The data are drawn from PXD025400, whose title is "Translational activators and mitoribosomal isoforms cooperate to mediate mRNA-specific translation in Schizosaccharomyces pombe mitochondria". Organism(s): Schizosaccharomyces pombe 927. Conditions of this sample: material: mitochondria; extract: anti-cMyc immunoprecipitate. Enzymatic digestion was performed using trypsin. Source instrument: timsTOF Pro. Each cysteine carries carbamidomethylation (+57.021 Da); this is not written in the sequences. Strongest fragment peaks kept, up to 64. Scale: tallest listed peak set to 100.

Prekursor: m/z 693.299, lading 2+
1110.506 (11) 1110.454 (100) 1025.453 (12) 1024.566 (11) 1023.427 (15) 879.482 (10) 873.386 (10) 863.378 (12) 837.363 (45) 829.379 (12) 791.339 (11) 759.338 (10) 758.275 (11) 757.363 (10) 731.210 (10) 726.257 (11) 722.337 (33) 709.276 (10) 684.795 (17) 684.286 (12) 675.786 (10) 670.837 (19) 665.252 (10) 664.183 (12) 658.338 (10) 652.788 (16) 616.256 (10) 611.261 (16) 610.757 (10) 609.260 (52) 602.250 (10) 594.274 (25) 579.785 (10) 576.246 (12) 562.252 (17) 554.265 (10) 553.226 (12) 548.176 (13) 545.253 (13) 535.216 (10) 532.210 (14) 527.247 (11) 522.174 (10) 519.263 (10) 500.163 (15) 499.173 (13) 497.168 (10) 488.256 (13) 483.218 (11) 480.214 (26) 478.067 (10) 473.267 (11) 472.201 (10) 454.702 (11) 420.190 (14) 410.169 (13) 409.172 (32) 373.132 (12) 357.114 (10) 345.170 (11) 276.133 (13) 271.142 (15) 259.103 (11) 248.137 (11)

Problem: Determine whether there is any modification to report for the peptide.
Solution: Affirmative: oxidation on M10.

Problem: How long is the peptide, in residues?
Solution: A total of 12 residues.

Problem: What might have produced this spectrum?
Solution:
- FQSGEDLEAM(+15.99)DK 99%

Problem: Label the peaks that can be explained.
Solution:
1110.45: y10
609.26: y5
837.36: y7
722.34: y6
409.17: y3
480.21: y4
684.80: p-NH3++
611.26: y11-NH3++
1023.43: y9
420.19: b4
532.21: b5-NH3
545.25: y5-CH4SO
276.13: b2
684.29: p-H2O++
259.10: b2-NH3
248.14: a2
610.76: y11-H2O++
759.34: b7-H2O
658.34: y6-CH4SO

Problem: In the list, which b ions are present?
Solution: b2 and b4.

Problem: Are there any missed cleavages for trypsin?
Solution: No missed cleavages.

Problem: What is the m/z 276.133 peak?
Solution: m/z 276.133 corresponds to b2, i.e. the first 2 residues (FQ), charge 1+.

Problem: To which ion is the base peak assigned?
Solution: mz=1110.454; ion=y10; description=the last 10 residues (SGEDLEAMDK), charge 1+